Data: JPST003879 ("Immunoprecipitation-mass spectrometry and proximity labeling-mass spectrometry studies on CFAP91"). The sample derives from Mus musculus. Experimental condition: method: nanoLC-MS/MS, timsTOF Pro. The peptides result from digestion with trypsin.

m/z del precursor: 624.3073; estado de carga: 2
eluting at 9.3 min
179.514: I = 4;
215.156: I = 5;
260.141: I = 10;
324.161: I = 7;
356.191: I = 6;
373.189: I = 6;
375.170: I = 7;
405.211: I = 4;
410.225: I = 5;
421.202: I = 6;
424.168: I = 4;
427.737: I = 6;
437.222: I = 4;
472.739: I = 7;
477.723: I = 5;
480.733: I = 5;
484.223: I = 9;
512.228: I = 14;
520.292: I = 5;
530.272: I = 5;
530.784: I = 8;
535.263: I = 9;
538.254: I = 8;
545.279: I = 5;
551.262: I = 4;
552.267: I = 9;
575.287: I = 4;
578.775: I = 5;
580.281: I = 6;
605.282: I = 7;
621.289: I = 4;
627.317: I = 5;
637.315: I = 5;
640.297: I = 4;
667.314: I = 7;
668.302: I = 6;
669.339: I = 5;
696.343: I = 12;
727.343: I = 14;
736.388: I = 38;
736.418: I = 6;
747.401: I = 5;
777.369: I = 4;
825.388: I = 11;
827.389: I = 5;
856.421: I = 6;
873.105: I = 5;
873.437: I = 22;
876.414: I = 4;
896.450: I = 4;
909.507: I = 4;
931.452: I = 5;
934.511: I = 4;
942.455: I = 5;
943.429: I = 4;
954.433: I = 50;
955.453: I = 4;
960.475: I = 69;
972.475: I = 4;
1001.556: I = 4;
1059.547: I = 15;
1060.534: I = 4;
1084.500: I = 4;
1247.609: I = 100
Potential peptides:
1. [Carbamidomethyl]-MVSHLAEEFK (moderate, 75%)
2. M[Carbamidomethyl]VSHLAEEFK (very weak, 15%)
Labelled peaks (best match):
260.141  a(2)
375.170  b(3)
405.211  y(3)-18
437.222  y(7)^2
477.723  b(8)^2
480.733  y(8)^2
512.228  b(4)
530.272  y(9)^2
551.262  b(9)^2
552.267  y(4)
605.282  y(5)-18
696.343  b(6)
736.388  y(6)
825.388  b(7)
856.421  y(7)-17
873.437  y(7)
942.455  y(8)-18
954.433  b(8)
960.475  y(8)
1059.547  y(9)
1247.609  parent